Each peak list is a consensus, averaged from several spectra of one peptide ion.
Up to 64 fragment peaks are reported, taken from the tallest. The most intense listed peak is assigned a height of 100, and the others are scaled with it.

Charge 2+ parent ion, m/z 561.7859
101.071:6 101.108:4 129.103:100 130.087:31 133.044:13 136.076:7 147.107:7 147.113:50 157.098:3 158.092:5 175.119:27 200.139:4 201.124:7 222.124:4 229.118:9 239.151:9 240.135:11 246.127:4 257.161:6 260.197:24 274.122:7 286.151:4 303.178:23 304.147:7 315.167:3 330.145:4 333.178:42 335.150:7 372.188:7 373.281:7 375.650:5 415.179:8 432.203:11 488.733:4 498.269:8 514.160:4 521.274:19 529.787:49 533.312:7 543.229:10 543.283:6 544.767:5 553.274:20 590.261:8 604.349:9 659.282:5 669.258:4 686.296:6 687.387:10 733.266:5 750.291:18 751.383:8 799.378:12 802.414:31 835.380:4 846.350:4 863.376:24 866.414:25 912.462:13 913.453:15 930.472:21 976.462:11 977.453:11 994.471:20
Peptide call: KQDM(ox)AC(cam)LLK
Conf.: very strong
Formula: C46H83N13O15S2; Explained intensity: 69%
Marked peaks:
ion	m/z
y(1)	147.113
y(2)	260.197
y(3)	373.281
y(4)	533.312
y(5)	604.349
y(6)	751.383
y(7)	866.414
y(8)	994.471
b(2)	257.161
b(3)	372.188
b(5)	590.261
b(6)	750.291
b(6)(2+)	375.650
b(7)	863.376
b(8)	976.462
b(8)(2+)	488.733
y(1)-H2O	129.103
y(1)-NH3	130.087
y(6)-CH4SO	687.387
y(7)-CH4SO	802.414
y(8)-CH4SO	930.472
y(8)-NH3	977.453
b(2)-H2O	239.151
b(2)-NH3	240.135
b(6)-CH4SO	686.296
b(6)-NH3	733.266
b(7)-CH4SO	799.378
b(7)-NH3	846.350
b(8)-CH4SO	912.462
a(1)	101.108
a(7)	835.380
precursor-CH4SO(2+)	529.787
precursor-NH3(2+)	553.274
imm(Q)	101.071
imm(C(cam))	133.044

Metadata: Sampled organism(s): Homo sapiens. Fragmentation method: HCD.